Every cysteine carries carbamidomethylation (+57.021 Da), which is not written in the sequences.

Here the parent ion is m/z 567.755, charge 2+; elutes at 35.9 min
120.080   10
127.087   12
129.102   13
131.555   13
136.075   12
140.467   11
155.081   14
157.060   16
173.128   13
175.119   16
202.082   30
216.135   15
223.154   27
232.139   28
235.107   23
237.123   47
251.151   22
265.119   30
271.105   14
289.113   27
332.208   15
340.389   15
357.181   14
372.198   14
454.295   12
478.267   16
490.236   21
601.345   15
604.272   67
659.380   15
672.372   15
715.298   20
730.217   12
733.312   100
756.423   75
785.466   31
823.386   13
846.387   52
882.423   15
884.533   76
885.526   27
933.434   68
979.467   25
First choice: SNSLENEEGR
Reliability: 99%
Also possible: none found
Modified residues: none
Elemental formula: C43H71N15O21
Explained intensity: 38%
Cleavages seen: 6 of 9
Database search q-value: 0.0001
Measured neutral mass: 1133.495 Da
Identified fragments: 175.119 -> y1; 232.139 -> y2; 604.272 -> y5; 733.312 -> y6; 846.387 -> y7; 933.434 -> y8; 202.082 -> b2; 289.113 -> b3; 715.298 -> y6-H2O; 271.105 -> b3-H2O

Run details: The sample under study is from Homo sapiens. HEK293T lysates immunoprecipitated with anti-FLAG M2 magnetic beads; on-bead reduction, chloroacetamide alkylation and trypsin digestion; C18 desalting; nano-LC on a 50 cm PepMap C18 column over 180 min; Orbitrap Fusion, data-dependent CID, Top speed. Recorded for this sample: strain: HEK293T; material: cells; genotype: 3x-FLAG empty vector; treatment: anti-FLAG pull-down; extract: anti-FLAG immunoprecipitation. The peptides come from proteins digested with trypsin. Acquired on Orbitrap Fusion with HCD.